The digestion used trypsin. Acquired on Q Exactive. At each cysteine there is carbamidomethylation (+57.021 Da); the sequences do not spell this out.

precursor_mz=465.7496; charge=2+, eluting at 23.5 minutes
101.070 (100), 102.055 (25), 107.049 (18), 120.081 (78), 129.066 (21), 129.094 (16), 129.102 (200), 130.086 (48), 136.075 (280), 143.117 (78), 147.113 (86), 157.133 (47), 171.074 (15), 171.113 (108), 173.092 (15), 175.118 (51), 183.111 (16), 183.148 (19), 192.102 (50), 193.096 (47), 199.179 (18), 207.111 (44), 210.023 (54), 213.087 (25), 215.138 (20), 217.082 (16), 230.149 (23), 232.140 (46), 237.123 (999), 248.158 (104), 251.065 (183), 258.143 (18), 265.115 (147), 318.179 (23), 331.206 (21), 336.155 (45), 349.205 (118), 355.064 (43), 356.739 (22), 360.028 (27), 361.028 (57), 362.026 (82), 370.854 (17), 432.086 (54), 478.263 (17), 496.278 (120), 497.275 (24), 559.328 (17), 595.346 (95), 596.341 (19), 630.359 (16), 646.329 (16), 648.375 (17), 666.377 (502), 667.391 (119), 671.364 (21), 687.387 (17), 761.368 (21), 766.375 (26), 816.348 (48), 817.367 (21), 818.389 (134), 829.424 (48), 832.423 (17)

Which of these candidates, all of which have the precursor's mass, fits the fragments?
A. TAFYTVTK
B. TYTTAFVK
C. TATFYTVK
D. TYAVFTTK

(D)
Matches among the b and y ions: 3 for A, 3 for B, 2 for C and 8 for D.

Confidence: 99%
Labelled peaks:
  120.081 imm(F)
  129.102 y1-H2O
  130.086 y1-NH3
  136.075 imm(Y)
  143.117 AV-CO internal
  147.113 y1
  171.113 AV internal
  230.149 y2-H2O
  237.123 a2
  248.158 y2
  265.115 b2
  318.179 AVF internal
  336.155 b3
  349.205 y3
  478.263 y4-H2O
  496.278 y4
  595.346 y5
  648.375 y6-H2O
  666.377 y6
  766.375 b7-H2O